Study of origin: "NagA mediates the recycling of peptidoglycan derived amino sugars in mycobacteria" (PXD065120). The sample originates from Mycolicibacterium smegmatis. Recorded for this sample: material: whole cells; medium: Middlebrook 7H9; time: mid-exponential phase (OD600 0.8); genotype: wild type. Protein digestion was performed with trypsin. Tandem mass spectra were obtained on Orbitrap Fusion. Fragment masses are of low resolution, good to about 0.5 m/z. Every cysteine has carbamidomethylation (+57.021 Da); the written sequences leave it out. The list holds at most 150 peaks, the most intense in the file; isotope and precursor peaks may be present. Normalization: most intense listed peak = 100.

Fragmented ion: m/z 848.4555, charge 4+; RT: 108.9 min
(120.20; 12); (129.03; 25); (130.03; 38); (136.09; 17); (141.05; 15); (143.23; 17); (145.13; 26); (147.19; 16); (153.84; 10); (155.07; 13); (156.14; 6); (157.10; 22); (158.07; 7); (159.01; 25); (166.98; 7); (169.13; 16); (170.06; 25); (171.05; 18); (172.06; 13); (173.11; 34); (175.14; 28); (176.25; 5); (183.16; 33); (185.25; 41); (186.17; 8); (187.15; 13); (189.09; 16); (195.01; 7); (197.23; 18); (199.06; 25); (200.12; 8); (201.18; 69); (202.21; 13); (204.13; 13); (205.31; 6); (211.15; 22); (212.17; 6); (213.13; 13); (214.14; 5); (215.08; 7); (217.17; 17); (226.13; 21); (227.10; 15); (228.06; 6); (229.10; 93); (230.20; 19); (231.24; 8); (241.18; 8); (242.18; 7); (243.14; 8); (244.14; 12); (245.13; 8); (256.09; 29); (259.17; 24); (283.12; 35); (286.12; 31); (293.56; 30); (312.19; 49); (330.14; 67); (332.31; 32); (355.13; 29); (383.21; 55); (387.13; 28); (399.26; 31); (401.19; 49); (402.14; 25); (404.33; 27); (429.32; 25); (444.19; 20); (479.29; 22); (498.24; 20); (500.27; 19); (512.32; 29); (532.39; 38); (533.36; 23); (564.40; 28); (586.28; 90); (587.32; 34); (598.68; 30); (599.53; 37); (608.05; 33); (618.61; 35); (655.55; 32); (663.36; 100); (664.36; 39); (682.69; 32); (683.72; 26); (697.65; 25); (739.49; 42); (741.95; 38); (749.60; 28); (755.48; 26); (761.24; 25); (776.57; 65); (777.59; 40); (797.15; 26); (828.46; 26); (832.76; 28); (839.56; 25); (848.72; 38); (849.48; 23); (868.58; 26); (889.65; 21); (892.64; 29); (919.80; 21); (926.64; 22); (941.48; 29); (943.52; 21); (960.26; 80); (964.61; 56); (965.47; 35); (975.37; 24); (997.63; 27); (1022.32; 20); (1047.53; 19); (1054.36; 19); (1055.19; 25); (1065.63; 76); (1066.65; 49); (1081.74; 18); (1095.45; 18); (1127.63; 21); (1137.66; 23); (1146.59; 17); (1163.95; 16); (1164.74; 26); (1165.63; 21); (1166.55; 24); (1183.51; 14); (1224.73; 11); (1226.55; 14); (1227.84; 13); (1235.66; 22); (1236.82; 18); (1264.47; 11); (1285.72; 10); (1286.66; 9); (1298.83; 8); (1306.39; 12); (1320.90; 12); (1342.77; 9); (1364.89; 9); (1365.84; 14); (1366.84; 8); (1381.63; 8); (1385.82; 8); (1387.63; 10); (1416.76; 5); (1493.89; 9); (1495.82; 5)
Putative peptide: LDTALSDARPTTVLTTAAVEEAVTGFLDKLSGK
Estimated confidence: 0.99
Chemical formula: C148H248N38O52 | Calculated mass: 3389.7930 Da | Precursor error: -0.0 ppm | Source protein: Acyl-AMP synthetase (MSMEI_3384, I7G1Y7)
Peak labels:
* 229.10 = b2
* 960.26 = y28 3+ or y19-H2O 2+
* 1065.63 = y10
* 201.18 = a2
* 330.14 = b3
* 964.61 = y9
* 383.21 = b4-H2O
* 1066.65 = y10 M+1
* 312.19 = b3-H2O
* 401.19 = b4
* 532.39 = y5
* 965.47 = y9 M+1
* 618.61 = y12 2+
* 404.33 = y4
* 1164.74 = y11
* 1235.66 = y12
* 211.15 = b2-H2O
* 1165.63 = y11 M+1
* 943.52 = b9
* 1236.82 = y12 M+1
* 147.19 = y1
* 204.13 = y2
* 187.15 = y2-NH3
* 120.20 = immonium F
* 1224.73 = y24 2+ or b12-H2O
* 1493.89 = y14
* 1364.89 = y13
* 1495.82 = y29 2+